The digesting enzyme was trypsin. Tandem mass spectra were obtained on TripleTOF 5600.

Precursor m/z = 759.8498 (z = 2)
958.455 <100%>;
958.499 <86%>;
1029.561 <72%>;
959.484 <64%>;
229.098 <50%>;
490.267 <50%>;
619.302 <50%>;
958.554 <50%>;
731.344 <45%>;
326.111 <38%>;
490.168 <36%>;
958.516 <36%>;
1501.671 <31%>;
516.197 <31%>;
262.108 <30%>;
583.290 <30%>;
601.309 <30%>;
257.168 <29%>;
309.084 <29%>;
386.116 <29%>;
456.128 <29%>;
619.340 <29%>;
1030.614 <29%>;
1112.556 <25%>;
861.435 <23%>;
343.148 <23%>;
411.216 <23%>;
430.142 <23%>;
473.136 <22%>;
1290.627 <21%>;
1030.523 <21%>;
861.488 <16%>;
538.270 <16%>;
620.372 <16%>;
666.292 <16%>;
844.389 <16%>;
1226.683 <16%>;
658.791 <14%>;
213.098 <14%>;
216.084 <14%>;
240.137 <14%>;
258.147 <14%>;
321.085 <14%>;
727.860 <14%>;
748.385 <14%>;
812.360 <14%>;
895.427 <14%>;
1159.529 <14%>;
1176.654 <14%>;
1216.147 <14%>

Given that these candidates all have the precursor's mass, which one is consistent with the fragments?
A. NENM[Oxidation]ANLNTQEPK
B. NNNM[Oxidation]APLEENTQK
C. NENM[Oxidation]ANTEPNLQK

Option B, NNNM[Oxidation]APLEENTQK. Count of matched b and y ions: 0 for A, 9 for B and 0 for C.

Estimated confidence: 99%
Annotation:
m/z 229.098: b2
m/z 257.168: y2-H2O
m/z 258.147: y2-NH3
m/z 326.111: b3-NH3
m/z 343.148: b3
m/z 473.136: b4-NH3
m/z 490.168: b4
m/z 490.267: y4
m/z 583.290: internal PLEEN
m/z 601.309: y5-H2O
m/z 619.302: y5
m/z 727.860: prec-CH4SO²⁺
m/z 731.344: y6-NH3
m/z 748.385: y6
m/z 844.389: y7-NH3
m/z 861.435: y7
m/z 958.499: y8
m/z 1029.561: y9
m/z 1159.529: y10-NH3
m/z 1290.627: y11